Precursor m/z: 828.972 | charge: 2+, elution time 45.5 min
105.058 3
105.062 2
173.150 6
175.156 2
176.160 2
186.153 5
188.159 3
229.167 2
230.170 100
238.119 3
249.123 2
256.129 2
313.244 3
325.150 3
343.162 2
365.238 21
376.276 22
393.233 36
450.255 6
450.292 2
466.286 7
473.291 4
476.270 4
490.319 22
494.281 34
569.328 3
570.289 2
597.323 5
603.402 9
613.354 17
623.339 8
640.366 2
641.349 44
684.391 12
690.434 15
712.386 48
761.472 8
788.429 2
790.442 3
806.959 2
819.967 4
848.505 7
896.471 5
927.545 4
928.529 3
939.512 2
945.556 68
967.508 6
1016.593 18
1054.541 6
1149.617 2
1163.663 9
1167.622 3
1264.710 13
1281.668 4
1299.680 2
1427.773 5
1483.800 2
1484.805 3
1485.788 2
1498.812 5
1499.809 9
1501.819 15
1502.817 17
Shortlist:
* (+229.16)-YTFAPSASLNK(+229.16), 0.99
PTMs: a TMT 6/10/11-plex tag on the N-terminus and a TMT 6/10/11-plex tag on K11; Molecular formula: C71[13C]8H123N15[15N]2O21; Cleavages seen: 10 of 10; Precursor neutral mass: 1655.929 Da
Ion assignments:
tag ion 230.170
int APS-H2O 238.119
int TF 249.123
int APS 256.129
int PSAS 343.162
a1 365.238
y1 376.276
b1 393.233
a2 466.286
b2-H2O 476.270
y2 490.319
b2 494.281
int PSASLN 570.289
y3 603.402
a3 613.354
b3-H2O 623.339
b3 641.349
a4 684.391
y4 690.434
b4 712.386
y5 761.472
precursor-H2O(2+) 819.967
y6 848.505
b6 896.471
y7-H2O 927.545
y7-NH3 928.529
a7 939.512
y7 945.556
b7 967.508
y8 1016.593
b8 1054.541
b9-H2O 1149.617
y9 1163.663
b9 1167.622
y10 1264.710
b10 1281.668

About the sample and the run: The biological material was derived from Rattus norvegicus. The sample was digested using trypsin. Setup: Q Exactive, HCD.